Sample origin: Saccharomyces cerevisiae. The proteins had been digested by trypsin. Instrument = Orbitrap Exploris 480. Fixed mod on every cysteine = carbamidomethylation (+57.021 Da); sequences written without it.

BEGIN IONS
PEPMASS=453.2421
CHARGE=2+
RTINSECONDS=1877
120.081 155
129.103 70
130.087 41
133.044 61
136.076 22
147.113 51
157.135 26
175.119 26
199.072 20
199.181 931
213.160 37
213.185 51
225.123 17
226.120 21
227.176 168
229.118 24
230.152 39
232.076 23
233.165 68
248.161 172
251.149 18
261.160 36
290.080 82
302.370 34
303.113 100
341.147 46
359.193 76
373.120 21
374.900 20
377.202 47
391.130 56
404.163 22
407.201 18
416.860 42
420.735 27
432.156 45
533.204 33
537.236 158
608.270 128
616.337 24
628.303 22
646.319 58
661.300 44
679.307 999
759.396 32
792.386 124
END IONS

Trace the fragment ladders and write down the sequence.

Precursor m/z 453.2421, charge 2+, neutral mass 904.470 Da.

The y ladder begins at 19.018 (water plus a proton) and is read from the C-terminus:
y1 147.113: +128.095 = K
y2 248.161: +101.048 = T
y3 377.202: +129.041 = E
y4 537.236: +160.034 = C(+57.02)
y5 608.270: +71.034 = A
y6 679.307: +71.037 = A
y7 792.386: +113.079 = L/I
Mass difference, last y ion to MH+: 113.09 = L/I

The peptide assignment is LIAACETK, for which the calculated mass is 904.469 Da. These steps cannot tell L from I.

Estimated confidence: almost certain
Identified fragments: y1-H2O (129.103) | y1-NH3 (130.087) | imm(C(cam)) (133.044) | y1 (147.113) | a2 (199.181) | b2 (227.176) | y2-H2O (230.152) | int(AC) (232.076) | y2 (248.161) | int(CE) (290.080) | int(AAC) (303.113) | y3-H2O (359.193) | int(CET-H2O) (373.120) | y3 (377.202) | int(CET) (391.130) | int(AACE) (432.156) | y4 (537.236) | y5 (608.270) | y6-H2O (661.300) | y6 (679.307) | y7 (792.386)